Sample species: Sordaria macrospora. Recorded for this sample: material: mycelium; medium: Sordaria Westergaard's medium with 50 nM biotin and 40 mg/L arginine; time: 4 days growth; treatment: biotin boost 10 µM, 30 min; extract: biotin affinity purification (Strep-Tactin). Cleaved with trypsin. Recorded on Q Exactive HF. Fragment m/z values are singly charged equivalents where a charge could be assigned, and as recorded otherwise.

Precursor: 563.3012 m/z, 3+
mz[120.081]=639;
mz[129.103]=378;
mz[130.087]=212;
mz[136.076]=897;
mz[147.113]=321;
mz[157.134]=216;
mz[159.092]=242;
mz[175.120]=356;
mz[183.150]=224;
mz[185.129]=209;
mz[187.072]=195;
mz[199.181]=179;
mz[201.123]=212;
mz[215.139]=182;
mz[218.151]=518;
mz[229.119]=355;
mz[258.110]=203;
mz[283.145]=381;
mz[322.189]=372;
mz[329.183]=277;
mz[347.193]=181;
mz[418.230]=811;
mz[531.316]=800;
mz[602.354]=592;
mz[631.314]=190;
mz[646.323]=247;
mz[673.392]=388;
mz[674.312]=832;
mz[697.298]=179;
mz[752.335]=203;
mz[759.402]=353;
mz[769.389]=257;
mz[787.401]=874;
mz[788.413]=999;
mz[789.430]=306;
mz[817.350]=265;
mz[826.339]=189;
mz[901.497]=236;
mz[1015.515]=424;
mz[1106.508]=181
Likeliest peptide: [Formyl]-KPEYGALLDAAIAEAK
Probability correct: 45%
Ion assignments: 788.413 [y8+] | 136.076 [Imm-Y] | 787.401 [b7+] | 674.312 [b6+] | 418.230 [y4+] | 531.316 [y5+] | 602.354 [y6+] | 218.151 [y2+] | 1015.515 [b9+] | 673.392 [y7+] | 129.103 [a1+] | 229.119 [LD internal] | 759.402 [a7+] | 147.113 [y1+] | 329.183 [y3-H2O+] | 769.389 [b7-H2O+] | 646.323 [a6+] | 901.497 [y9+] | 157.134 [AL-CO internal] | 130.087 [y1-NH3+] | 201.123 [y2-NH3+] | 185.129 [AL internal] | 258.110 [DAA internal] | 187.072 [DA internal] | 631.314 [PEYGAL internal] | 347.193 [y3+]